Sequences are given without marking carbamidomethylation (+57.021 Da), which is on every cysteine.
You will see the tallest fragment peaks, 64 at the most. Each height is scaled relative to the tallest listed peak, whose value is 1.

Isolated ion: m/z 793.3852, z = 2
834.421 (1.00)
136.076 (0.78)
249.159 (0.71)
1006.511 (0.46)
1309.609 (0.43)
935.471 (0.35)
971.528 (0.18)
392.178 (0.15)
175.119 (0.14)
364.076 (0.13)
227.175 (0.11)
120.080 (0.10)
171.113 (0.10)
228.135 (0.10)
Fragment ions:
175.119 y1+ +R
834.421 y7+
935.471 y8+ +T
1006.511 y9+ +A
1309.609 y12+ +DST
392.178 b3+ +YLD
249.159 a2+
136.076 imm. Y
Best candidate: YLDSTATPGGWVYR
P(correct): 70%
Other contenders: YLDTSATPGGWVYR (prob. 20%)
More than one sequence is compatible with the scan.

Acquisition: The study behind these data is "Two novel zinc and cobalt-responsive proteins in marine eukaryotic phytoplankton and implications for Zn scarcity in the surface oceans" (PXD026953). Experimental condition: organism: Thalassiosira pseudonana; strain: CCMP1335; material: whole cells; treatment: zinc added (no cobalt); time: log phase; medium: EDTA-buffered trace metal seawater medium. Digestion of the proteins employed trypsin. The mass spectrometer used for acquisition was Q Exactive.